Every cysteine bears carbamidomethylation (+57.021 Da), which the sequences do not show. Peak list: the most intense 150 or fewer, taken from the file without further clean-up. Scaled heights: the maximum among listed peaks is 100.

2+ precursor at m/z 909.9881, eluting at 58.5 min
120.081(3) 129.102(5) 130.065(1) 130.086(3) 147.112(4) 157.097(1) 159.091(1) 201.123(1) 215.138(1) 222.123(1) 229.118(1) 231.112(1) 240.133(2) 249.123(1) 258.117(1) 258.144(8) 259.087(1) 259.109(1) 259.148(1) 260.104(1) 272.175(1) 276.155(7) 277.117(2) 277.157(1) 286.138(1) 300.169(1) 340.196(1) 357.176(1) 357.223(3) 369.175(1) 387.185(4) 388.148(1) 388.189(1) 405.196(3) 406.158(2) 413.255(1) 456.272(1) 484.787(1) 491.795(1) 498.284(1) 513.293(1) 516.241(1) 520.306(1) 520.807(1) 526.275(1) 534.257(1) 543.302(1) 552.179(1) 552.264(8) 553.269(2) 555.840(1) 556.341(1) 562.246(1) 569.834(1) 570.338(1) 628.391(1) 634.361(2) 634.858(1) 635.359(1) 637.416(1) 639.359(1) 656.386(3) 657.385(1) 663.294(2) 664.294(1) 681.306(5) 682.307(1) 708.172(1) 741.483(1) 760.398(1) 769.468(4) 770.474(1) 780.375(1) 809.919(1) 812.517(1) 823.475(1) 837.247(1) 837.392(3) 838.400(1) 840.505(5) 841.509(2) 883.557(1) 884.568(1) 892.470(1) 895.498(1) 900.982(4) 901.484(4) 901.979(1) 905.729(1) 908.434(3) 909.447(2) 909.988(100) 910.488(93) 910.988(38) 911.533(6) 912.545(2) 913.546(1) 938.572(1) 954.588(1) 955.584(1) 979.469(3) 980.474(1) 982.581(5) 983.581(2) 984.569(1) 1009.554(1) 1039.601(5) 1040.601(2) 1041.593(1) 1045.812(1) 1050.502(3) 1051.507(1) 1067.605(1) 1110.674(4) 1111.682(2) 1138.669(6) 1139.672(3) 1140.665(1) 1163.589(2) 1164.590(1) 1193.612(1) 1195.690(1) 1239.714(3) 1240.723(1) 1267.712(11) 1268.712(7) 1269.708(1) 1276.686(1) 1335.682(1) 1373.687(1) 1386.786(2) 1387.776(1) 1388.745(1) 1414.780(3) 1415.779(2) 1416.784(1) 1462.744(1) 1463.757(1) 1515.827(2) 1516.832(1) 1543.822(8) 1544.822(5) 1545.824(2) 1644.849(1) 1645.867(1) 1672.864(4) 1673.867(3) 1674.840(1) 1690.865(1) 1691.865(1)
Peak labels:
120.081,immonium F
129.102,y1-18
130.086,y1-17
147.112,y1
157.097,internal-GV
159.091,immonium W
201.123,b2
229.118,internal-VE
249.123,internal-EF-28
258.144,y2-18
259.148,y2-18 13C
272.175,internal-WL-28
276.155,y2
277.117,internal-EF
277.157,y2 13C
286.138,internal-GVE
300.169,internal-WL
340.196,b3-17
357.176,internal-AGVE
357.223,b3
387.185,y3-18
388.148,internal-EFE-18
388.189,y3-18 13C
405.196,y3
406.158,internal-EFE
413.255,internal-WLL
456.272,b8^2
491.795,b9^2
520.306,b10^2
520.807,b10^2 13C
526.275,b4-17
534.257,y4-18
543.302,b4
552.264,y4
553.269,y4 13C
569.834,b11^2
570.338,b11^2 13C
628.391,a5
634.361,b12^2
634.858,b12^2 13C
635.359,b12^2 13C2
639.359,b5-17
656.386,b5
657.385,b5 13C
663.294,y5-18
664.294,y5-18 13C
681.306,y5
682.307,y5 13C
769.468,b6
770.474,b6 13C
780.375,y6
812.517,a7
823.475,b7-17
837.392,y7
838.400,y7 13C
840.505,b7
841.509,b7 13C
900.982,precursor-18^2
901.484,precursor-18^2 13C
901.979,precursor-18^2 13C2
909.988,precursor^2
910.488,precursor^2 13C
910.988,precursor^2 13C2
954.588,a9
955.584,a9 13C
979.469,y9
980.474,y9 13C
982.581,b9
983.581,b9 13C
1039.601,b10
1040.601,b10 13C
1050.502,y10
1051.507,y10 13C
1110.674,a11
1111.682,a11 13C
1138.669,b11
1139.672,b11 13C
1140.665,b11 13C2
1163.589,y11
1164.590,y11 13C
1239.714,a12
1240.723,a12 13C
1267.712,b12
1268.712,b12 13C
1269.708,b12 13C2
1386.786,a13
1414.780,b13
1415.779,b13 13C
1416.784,b13 13C2
1462.744,y13
1463.757,y13 13C
1515.827,a14
1516.832,a14 13C
1543.822,b14
1544.822,b14 13C
1545.824,b14 13C2
1672.864,b15
1673.867,b15 13C
Call: SIRWLLAAAGVEFEEK
Reliability: near certain
Close rivals: none close
Explained intensity: 92%; Taxon: Homo sapiens; Stretches of unproven order: S1-I2

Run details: In terms of species, the sample is from Homo sapiens. How were the ions fragmented? By HCD.